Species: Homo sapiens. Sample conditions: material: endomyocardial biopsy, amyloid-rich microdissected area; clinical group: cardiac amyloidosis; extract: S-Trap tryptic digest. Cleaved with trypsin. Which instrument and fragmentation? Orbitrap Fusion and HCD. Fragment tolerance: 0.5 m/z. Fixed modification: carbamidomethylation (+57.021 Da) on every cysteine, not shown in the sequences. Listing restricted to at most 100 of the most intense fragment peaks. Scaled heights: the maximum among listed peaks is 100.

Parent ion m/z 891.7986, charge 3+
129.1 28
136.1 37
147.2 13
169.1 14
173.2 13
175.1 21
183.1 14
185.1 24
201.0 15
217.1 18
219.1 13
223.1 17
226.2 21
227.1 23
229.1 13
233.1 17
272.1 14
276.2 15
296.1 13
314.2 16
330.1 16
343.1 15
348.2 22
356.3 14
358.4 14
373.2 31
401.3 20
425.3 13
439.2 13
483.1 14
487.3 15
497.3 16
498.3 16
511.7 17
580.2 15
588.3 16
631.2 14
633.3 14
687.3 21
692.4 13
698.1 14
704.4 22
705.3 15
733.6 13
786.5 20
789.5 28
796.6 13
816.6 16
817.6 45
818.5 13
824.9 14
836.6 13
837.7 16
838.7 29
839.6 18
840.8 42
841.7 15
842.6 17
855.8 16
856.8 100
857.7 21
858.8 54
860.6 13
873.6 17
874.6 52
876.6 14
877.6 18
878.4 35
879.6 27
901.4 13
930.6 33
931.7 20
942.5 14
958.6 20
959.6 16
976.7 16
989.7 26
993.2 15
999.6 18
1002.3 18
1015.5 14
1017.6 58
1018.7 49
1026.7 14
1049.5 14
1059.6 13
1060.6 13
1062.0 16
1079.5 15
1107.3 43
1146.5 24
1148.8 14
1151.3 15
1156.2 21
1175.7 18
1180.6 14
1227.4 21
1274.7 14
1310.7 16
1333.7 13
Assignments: b9 (1017.6), b15 2+ (858.8), b7 (817.6), immonium Y (136.1), b8 (930.6), y3 (373.2), b1 (185.1), y11 (1146.5), b6 (704.4), b2 (348.2), y6 (687.3), y7 (786.5), y9 (958.6), b8 isotope (931.7), b9-H2O (999.6), b2-H2O (330.1), y9 isotope (959.6), y5 (588.3), y4 (487.3), y2 (276.2), b21 2+ (1151.3), b5 (633.3), y10 (1059.6), b7 isotope (818.5)
Proposed peptide: (fo)-RYTIAALLSPYSYSTTAVVTNPKE
Conf.: 80%
Other candidates: none found